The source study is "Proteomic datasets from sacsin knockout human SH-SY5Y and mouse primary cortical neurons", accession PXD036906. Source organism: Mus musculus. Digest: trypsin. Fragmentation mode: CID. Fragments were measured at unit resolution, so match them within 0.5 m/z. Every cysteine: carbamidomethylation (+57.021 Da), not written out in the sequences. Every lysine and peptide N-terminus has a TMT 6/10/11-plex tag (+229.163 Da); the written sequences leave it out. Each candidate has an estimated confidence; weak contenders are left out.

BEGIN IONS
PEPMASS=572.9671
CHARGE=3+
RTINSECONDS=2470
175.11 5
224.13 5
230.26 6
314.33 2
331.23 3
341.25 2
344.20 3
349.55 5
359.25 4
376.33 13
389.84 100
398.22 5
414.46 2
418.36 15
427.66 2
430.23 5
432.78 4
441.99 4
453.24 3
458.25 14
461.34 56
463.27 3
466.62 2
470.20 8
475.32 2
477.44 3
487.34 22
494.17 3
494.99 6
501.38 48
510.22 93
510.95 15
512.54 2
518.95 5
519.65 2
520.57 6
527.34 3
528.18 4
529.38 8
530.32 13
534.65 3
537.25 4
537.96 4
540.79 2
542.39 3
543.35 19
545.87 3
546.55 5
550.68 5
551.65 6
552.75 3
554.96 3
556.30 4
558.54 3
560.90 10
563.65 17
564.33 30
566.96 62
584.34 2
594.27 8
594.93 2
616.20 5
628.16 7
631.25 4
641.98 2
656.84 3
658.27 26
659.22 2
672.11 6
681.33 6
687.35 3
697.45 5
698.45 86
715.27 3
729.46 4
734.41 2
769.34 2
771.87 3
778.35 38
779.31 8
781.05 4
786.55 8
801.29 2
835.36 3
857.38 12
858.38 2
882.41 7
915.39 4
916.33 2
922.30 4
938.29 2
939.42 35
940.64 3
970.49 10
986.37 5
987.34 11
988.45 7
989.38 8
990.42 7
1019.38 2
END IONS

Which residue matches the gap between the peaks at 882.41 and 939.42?
The peaks are 57.01 apart, matching glycine (G) with residue mass 57.02.

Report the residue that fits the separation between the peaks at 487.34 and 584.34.
The gap comes to 97.00. The residue that fits is proline (P), residue mass 97.05.

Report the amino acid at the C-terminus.
Arginine, i.e. R.

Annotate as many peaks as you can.
175.11 [y1], 487.34 [y5], 584.34 [y6], 681.33 [y7], 778.35 [y8], 389.84 [y8 2+], 835.36 [y9], 418.36 [y9 2+], 510.22 [y11 2+], 658.27 [y15 2+], 530.32 [b4], 698.45 [b6], 882.41 [b8], 939.42 [b9], 501.38 [y11-H2O 2+], 461.34 [b9-H2O 2+ or y10 2+], 470.20 [b9 2+ or y5-NH3], 566.96 [parent-H2O 3+], 779.31 [y8 isotope]

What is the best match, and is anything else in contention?
GDGAPAPSGPPPPGTGR (0.99)

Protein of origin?
Receptor expression-enhancing protein 1 (Reep1, Q8BGH4), residues 161 to 177.

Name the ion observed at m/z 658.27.
The peak at m/z 658.27 is the ion y15 2+, which here means the last 15 residues (GAPAPSGPPPPGTGR), charge 2+.

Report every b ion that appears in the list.
b4, b6, b8 and b9.